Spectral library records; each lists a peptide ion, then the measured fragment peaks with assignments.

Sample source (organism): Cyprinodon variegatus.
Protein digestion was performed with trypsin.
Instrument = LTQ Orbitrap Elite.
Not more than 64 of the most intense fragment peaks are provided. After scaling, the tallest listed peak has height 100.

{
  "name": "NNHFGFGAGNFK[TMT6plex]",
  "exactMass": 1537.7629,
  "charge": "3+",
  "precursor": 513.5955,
  "ions": [[101.071, 5], [110.071, 39, "imm H"], [120.081, 83, "imm F"], [172.071, 7, "int(GN)"], [175.087, 4], [177.102, 4, "int(FG-CO)"], [189.102, 3], [200.071, 7], [205.097, 6, "int(FG)"], [217.097, 10], [230.170, 41, "whole tag"], [234.098, 4], [234.124, 3], [235.083, 4], [245.092, 3], [248.181, 6], [251.248, 54], [252.109, 6, "int(NH)"], [253.242, 33], [255.249, 37], [255.261, 23], [257.140, 6, "int(HF-CO)"], [257.255, 14], [257.268, 17], [259.274, 9], [262.094, 4], [274.119, 6], [285.135, 8, "int(HF)"], [321.131, 6], [324.145, 3], [330.271, 5], [331.115, 4], [331.255, 3], [332.099, 4], [338.157, 6, "a3+"], [342.157, 3, "int(HFG)"], [345.161, 4], [348.141, 18, "b3-H2O+"], [349.126, 20, "b3-NH3+"], [358.229, 4], [365.239, 3], [366.152, 37, "b3+"], [376.276, 100, "y1+"], [378.151, 3], [429.088, 5], [444.610, 6], [445.748, 42], [468.199, 6], [484.192, 3], [485.225, 5], [496.193, 5, "b4-NH3+"], [523.344, 43, "y2+"], [533.329, 3], [553.215, 8, "b5-NH3+"], [570.242, 12, "b5+"], [620.360, 11, "y3-NH3+"], [637.386, 6, "y3+"], [672.288, 4], [677.382, 25, "y4-NH3+"], [689.316, 4], [694.408, 7, "y4+"], [729.306, 5], [757.302, 4, "b7-NH3+"], [774.334, 8, "b7+"]]
}
Probability correct: 0.95

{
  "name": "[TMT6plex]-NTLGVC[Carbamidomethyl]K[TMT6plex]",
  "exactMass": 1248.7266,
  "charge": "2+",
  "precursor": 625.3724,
  "ions": [[132.142, 2], [133.043, 2, "imm C(cam)"], [173.150, 4], [186.153, 5], [188.160, 3], [230.170, 56, "whole tag"], [247.197, 2], [248.181, 2], [251.248, 69], [253.242, 84], [253.255, 29], [255.249, 100], [257.255, 74], [257.268, 31], [261.269, 32], [316.219, 5, "a1+"], [331.218, 5], [344.213, 17, "b1+"], [349.306, 2], [376.276, 13, "y1+"], [379.184, 2], [401.235, 2], [417.265, 8, "a2+"], [427.249, 2, "b2-H2O+"], [429.089, 12], [444.299, 2], [444.493, 3], [444.555, 3], [446.264, 3], [486.319, 2], [530.348, 5, "a3+"], [536.307, 17, "y2+"], [558.347, 11, "b3+"], [578.115, 2], [615.366, 23, "b4+"], [635.372, 4, "y3+"], [656.425, 2], [686.441, 9, "a5+"], [692.395, 20, "y4+"], [714.434, 9, "b5+"], [804.479, 3], [805.476, 11, "y5+"], [874.462, 5, "b6+"], [891.878, 2], [892.474, 3], [906.525, 4, "y6+"], [910.322, 2], [994.782, 2], [1003.685, 2], [1020.566, 6], [1076.597, 2], [1077.585, 5], [1091.605, 3], [1092.607, 15], [1094.618, 15], [1120.514, 2], [1146.996, 2], [1170.685, 2], [1193.513, 2], [1232.710, 8], [1233.300, 2], [1247.785, 2], [1249.734, 37, "p+"], [1253.231, 2]]
}
Probability correct: 0.99

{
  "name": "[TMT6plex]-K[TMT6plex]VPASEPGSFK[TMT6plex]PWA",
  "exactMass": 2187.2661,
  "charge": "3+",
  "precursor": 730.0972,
  "ions": [[155.081, 4], [173.150, 5], [230.170, 80, "whole tag"], [247.196, 4], [251.247, 61], [253.242, 67], [255.248, 100], [255.261, 49], [256.144, 5], [257.268, 19], [259.108, 5], [261.269, 14], [280.221, 10], [284.139, 8], [294.218, 9, "b1++"], [313.244, 4], [325.187, 5], [330.234, 12], [330.271, 5], [358.229, 19], [373.187, 7, "y3+"], [376.276, 6], [386.260, 6], [392.278, 7, "b3++"], [413.297, 4], [429.088, 15], [447.312, 7], [457.313, 4], [505.333, 4], [518.349, 5], [531.380, 11], [559.434, 4, "a1+"], [584.360, 6, "b7++"], [587.427, 25, "b1+"], [642.390, 9], [647.297, 4], [649.387, 5, "int(GSFK[TMT6plex])"], [656.387, 5, "b9++"], [658.500, 35, "a2+"], [686.494, 33, "b2+"], [718.440, 11], [722.444, 5], [731.716, 4], [746.438, 13, "int(PGSFK[TMT6plex])"], [826.589, 15, "a4+"], [854.582, 20, "b4+"], [913.621, 4, "a5+"], [941.619, 31, "b5+"], [984.347, 4], [991.999, 4], [1042.661, 31, "a6+"], [1070.657, 26, "b6+"], [1102.680, 7], [1118.603, 10], [1284.757, 4], [1335.075, 5], [1411.918, 4], [1422.416, 4], [1464.938, 4], [1474.544, 5], [1476.851, 5], [1713.479, 4], [1837.931, 5], [1964.909, 5]]
}
Probability correct: 0.99

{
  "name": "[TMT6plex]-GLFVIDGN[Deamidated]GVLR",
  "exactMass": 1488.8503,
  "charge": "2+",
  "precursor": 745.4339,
  "ions": [[112.087, 5, "imm R-NH3"], [116.071, 5], [120.081, 8, "imm F"], [156.113, 8], [173.056, 4, "int(DG)"], [173.150, 4], [175.119, 63, "y1+"], [185.165, 6], [186.153, 8], [188.160, 4], [219.149, 5, "int(FV-CO)"], [230.077, 5, "int(GN[Deamidated]G)"], [230.170, 42, "whole tag"], [247.144, 5, "int(FV)"], [251.248, 63], [255.249, 100], [255.261, 64], [257.197, 5], [257.255, 28], [257.268, 34], [259.197, 11, "a1+"], [261.159, 5, "int(LF)"], [261.268, 24], [271.177, 31, "y2-NH3+"], [283.140, 4], [287.192, 37, "b1+"], [288.084, 4, "int(DGN[Deamidated])"], [288.205, 6, "y2+"], [301.151, 6], [315.177, 15], [318.181, 4], [329.146, 6, "int(GN[Deamidated]GV)"], [345.104, 8, "int(DGN[Deamidated]G)"], [365.230, 3], [372.281, 32, "a2+"], [376.275, 4], [392.229, 4], [400.276, 37, "b2+"], [429.089, 4], [444.173, 4], [444.293, 97, "y4+"], [519.349, 20, "a3+"], [547.344, 65, "b3+"], [616.341, 86, "y6+"], [618.417, 14, "a4+"], [646.412, 61, "b4+"], [727.460, 4], [731.369, 9, "y7+"], [759.497, 13, "b5+"], [844.453, 11, "y8+"], [874.524, 21, "b6+"], [931.541, 4, "b7+"], [943.522, 8, "y9+"], [1046.573, 20, "b8+"], [1090.591, 11, "y10+"], [1103.594, 21, "b9+"], [1174.666, 5, "a10+"], [1202.658, 4, "b10+"], [1203.672, 8, "y11+"], [1260.696, 8], [1316.705, 6], [1332.728, 17], [1334.739, 48], [1336.734, 6]]
}
Probability correct: 0.99

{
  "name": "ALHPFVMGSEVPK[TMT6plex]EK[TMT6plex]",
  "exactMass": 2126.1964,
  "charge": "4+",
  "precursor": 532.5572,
  "ions": [[102.055, 4, "imm E"], [104.053, 5, "imm M"], [110.072, 18, "imm H"], [136.076, 3], [155.082, 12], [173.150, 4], [183.150, 3], [217.134, 3], [230.170, 27, "whole tag"], [235.120, 2], [245.130, 6], [248.181, 16], [251.248, 32], [253.242, 51], [255.249, 49], [255.261, 30], [257.255, 16], [257.269, 16], [261.269, 10], [302.150, 7], [304.178, 4, "b3-H2O+"], [322.188, 19, "b3+"], [330.271, 3], [344.198, 4, "int(PFV)"], [364.179, 3], [371.174, 5], [376.276, 21, "y1+"], [386.262, 2], [389.181, 3], [402.760, 3], [425.244, 3], [429.090, 4], [431.793, 6, "y3++"], [444.519, 3], [444.600, 22, "y8+++"], [491.304, 8], [498.175, 3], [505.321, 3, "y2+"], [529.854, 5, "y5++"], [562.340, 25], [566.309, 3, "b5+"], [637.383, 5, "a6+"], [665.378, 5, "b6+"], [666.397, 7, "y8++"], [667.264, 3], [675.424, 7], [720.936, 4], [762.459, 10], [802.504, 6], [804.514, 18], [885.995, 3], [939.441, 2], [959.628, 100, "y4+"], [999.701, 7], [1036.646, 3], [1176.671, 3], [1334.197, 3], [1448.010, 3], [1518.319, 3], [1576.351, 3], [1848.773, 5], [1877.562, 3], [1937.745, 4], [1965.840, 4]]
}
Probability correct: 0.99

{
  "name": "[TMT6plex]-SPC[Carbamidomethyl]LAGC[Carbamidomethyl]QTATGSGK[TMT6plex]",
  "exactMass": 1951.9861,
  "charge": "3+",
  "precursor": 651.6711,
  "ions": [[101.071, 3, "imm Q"], [116.017, 4], [133.043, 4, "imm C(cam)"], [178.064, 4], [213.087, 3], [230.171, 40, "whole tag"], [251.248, 27], [253.242, 44], [255.248, 39], [255.261, 17], [257.255, 18], [257.268, 12], [258.092, 4], [261.269, 14], [317.203, 8, "b1+"], [343.255, 5], [376.275, 8, "y1+"], [379.708, 4], [429.088, 13], [433.299, 6, "y2+"], [444.604, 14], [445.789, 100], [483.279, 5], [520.328, 8, "y3+"], [544.329, 3], [546.292, 3, "a3+"], [574.285, 19, "b3+"], [577.353, 10, "y4+"], [637.391, 3], [642.863, 4], [659.375, 8, "a4+"], [678.399, 13, "y5+"], [687.367, 13, "b4+"], [712.418, 5], [728.022, 3], [730.420, 4], [749.433, 6, "y6+"], [758.409, 15, "b5+"], [813.466, 4], [815.425, 13, "b6+"], [825.584, 3], [947.462, 5, "a7+"], [975.458, 5, "b7+"], [1128.089, 3], [1143.606, 4], [1144.608, 9], [1146.619, 5], [1146.768, 4], [1148.626, 4], [1148.765, 6], [1206.730, 3], [1209.010, 3], [1273.628, 4], [1301.740, 18], [1333.760, 3], [1374.369, 3], [1404.956, 3], [1449.546, 3], [1555.624, 4], [1605.493, 4], [1672.291, 4], [1795.125, 4], [1825.060, 4], [1860.953, 4]]
}
Probability correct: 0.99